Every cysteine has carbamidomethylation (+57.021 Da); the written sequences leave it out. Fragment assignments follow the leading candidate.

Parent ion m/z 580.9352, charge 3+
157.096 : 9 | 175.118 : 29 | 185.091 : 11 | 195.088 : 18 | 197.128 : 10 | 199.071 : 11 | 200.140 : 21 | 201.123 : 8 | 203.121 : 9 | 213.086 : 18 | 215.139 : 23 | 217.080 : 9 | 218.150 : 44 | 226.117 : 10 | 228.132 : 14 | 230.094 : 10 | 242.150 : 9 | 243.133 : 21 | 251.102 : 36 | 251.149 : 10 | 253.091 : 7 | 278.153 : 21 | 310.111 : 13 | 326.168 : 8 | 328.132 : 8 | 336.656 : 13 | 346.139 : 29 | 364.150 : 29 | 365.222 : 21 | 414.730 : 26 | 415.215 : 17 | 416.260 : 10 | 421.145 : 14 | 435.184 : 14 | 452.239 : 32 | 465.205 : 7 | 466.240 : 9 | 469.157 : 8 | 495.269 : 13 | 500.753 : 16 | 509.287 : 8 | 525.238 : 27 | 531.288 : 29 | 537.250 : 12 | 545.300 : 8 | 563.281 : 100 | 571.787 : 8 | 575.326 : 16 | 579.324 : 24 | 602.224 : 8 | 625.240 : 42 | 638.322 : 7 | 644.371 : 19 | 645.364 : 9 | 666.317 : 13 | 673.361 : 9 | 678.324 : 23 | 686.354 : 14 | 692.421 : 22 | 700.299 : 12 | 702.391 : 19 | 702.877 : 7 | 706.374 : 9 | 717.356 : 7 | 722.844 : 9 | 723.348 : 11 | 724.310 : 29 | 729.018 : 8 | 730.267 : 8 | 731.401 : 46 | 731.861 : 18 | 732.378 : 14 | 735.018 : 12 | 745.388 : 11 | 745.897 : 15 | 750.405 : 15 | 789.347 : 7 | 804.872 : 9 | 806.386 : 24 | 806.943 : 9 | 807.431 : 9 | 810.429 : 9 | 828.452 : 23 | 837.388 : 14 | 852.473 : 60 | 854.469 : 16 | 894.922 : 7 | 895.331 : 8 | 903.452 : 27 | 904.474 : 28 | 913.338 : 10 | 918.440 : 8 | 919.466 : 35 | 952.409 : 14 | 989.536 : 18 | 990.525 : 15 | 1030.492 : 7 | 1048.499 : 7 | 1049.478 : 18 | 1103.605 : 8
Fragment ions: 175.118 y1 +R, 416.260 y3 +QL, 531.288 y4 +D, 644.371 y5 +L, 731.401 y6 +S, 828.452 y7 +P, 414.730 y7++, 469.157 b4, 913.338 b8, 804.872 y14-H2O++, 895.331 b8-H2O
Best candidate: NCGHLEDSPSLDQLR (confidence 90%)
Modifications: only the fixed ones | Formula: C70H113N23O27S | Monoisotopic mass: 1739.7897 Da | Share of listed intensity explained: 13% | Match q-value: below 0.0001 | From protein: Arginine--tRNA ligase, cytoplasmic (RARS1, P37880) | Residues: 31-45 | Protein's organism: Cricetulus griseus | Observed mass: 1739.784 Da
Probable second peptide in the scan: KAHEILPDLVCCSAK, charge 3, m/z 580.96; its peaks: 200.140 b2, 218.150 y2, 466.240 b4, 579.324 b5, 625.240 y5, 724.310 y6, 837.388 y7

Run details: This one is from Cricetulus griseus. The sample: strain: CHO-K1 (monoclonal antibody producing); material: cells; medium: SFM-II; treatment: temperature shift to 31 °C. The protein sample was treated with trypsin for digestion. MS instrument: Orbitrap Eclipse | fragmentation: HCD.